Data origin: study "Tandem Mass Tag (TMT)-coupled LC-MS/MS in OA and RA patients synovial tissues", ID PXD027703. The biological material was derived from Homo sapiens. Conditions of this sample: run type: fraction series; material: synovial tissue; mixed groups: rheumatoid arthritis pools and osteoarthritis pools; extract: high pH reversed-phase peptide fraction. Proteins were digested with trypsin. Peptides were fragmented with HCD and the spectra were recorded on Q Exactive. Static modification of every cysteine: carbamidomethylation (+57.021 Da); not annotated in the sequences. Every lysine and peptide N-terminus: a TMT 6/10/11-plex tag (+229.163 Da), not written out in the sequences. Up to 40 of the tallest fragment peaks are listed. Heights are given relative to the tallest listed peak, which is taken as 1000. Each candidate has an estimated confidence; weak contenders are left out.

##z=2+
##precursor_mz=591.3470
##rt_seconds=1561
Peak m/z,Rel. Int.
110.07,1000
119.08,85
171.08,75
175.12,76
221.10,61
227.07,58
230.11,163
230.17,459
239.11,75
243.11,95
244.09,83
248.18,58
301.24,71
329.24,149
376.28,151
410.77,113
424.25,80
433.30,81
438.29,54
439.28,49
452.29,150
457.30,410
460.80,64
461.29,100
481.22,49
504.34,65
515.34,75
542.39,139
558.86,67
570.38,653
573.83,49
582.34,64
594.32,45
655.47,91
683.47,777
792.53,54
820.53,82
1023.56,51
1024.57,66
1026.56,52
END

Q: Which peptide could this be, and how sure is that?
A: VQLLHTQN [95%]

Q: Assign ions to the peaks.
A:
110.07,H immonium
221.10,internal HT-H2O
230.11,internal TQ
230.17,cleaved tag
239.11,internal HT
243.11,y2-H2O
244.09,y2-NH3
301.24,a1
329.24,b1
410.77,b5^2+
452.29,b6-H2O^2+
457.30,b2
461.29,b6^2+
481.22,y4-H2O
542.39,a3
570.38,b3
582.34,precursor-H2O^2+
655.47,a4
683.47,b4
792.53,a5
820.53,b5

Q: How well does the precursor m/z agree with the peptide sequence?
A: Computed m/z 591.3456, giving +2.3 ppm error.

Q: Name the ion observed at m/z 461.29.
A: You are looking at b6^2+ at m/z 461.29, which corresponds to the first 6 residues (VQLLHT), charge 2+.